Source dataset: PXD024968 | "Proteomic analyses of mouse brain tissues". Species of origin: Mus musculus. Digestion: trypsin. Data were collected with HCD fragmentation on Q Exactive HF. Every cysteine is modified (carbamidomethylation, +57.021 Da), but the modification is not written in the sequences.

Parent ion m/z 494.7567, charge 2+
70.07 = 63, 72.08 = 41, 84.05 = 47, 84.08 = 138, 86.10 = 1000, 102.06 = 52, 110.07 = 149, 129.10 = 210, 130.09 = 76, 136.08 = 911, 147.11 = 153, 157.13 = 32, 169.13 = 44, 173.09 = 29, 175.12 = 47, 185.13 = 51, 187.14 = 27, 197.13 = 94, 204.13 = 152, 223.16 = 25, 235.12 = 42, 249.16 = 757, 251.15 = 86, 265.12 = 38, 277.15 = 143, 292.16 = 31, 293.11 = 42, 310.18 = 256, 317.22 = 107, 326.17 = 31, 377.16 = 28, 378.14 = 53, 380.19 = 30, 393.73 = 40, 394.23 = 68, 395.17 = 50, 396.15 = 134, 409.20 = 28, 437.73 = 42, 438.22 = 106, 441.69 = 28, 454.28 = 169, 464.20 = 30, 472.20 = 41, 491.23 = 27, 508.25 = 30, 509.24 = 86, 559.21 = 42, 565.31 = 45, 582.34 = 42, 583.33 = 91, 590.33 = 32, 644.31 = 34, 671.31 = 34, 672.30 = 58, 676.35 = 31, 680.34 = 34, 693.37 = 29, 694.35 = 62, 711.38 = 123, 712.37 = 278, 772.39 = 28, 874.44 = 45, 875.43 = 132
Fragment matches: 147.11: y1+ | 204.13: y2+ | 317.22: y3+ | 454.28: y4+ | 583.33: y5+ | 292.16: y5++ | 712.37: y6+ | 875.43: y7+ | 438.22: y7++ | 277.15: b2+ | 672.30: b5+ | 129.10: y1-H2O+ | 130.09: y1-NH3+ | 694.35: y6-H2O+ | 249.16: a2+ | 644.31: a5+ | 223.16: int(HL-CO) | 251.15: int(HL) | 265.12: int(YE-CO) | 293.11: int(YE) | 378.14: int(EQ[+0.9840]H-H2O) | 380.19: int(Q[+0.9840]HL) | 396.15: int(EQ[+0.9840]H) | 509.24: int(EQ[+0.9840]HL) | 559.21: int(YEQ[+0.9840]H) | 84.05: immonium E-H2O | 84.08: immonium K-NH3 | 86.10: immonium L/I | 102.06: immonium E | 110.07: immonium H | 136.08: immonium Y
Candidate peptides: {"LYEQ[+0.9840]HLGK": 0.95}
Molecular formula: C45H69N11O14